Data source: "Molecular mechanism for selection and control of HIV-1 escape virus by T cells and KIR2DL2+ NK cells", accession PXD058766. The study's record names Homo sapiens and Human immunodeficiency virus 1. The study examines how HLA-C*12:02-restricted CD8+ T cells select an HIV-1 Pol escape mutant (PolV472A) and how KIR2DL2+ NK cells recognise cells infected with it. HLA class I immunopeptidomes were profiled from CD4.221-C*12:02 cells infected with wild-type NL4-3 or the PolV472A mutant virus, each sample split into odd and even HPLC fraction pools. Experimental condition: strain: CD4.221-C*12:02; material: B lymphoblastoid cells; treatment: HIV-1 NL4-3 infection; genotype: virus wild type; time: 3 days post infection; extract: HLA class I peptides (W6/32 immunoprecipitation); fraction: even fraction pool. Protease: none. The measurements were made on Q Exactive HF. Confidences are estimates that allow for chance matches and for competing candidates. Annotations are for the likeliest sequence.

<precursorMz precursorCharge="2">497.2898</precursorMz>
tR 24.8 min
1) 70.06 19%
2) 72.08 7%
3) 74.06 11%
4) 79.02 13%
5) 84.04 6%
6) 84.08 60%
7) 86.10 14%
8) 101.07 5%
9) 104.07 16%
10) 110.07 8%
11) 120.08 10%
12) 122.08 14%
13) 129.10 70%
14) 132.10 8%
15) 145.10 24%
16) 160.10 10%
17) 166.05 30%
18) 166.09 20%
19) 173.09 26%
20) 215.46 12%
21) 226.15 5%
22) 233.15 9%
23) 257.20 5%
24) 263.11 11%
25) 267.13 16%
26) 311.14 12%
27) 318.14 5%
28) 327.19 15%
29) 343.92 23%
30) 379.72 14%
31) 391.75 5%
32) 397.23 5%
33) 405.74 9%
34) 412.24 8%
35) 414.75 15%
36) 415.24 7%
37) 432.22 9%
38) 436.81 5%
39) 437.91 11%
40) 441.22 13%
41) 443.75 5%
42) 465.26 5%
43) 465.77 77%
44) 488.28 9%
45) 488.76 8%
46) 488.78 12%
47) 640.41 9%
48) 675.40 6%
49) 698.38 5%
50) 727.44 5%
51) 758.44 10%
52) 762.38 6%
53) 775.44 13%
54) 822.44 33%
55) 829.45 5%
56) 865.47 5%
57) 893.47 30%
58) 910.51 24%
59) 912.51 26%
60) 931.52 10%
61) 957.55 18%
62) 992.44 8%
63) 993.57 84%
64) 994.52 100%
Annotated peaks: y1 +F 166.09 | y2 +T 267.13 | y8 865.47 | b2 +KK 257.20 | b6 640.41 | b7 +S 727.44 | b8^2 +T 414.75 | b8-18^2 405.74 | parent-18^2 488.28 | parent-17^2 488.78 | parent 993.57 | imm(P) 70.06 | imm(T) 74.06 | imm(K-17) 84.08 | imm(F) 120.08
Candidate: KKKSPASTF
Estimated confidence: strong, 90%
Mods: none
Monoisotopic mass: 992.5655 Da
Precursor error: -0.4 ppm
Explained intensity: 26%
Bond coverage: 5 of 8
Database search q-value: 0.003
Protein's organism: Homo sapiens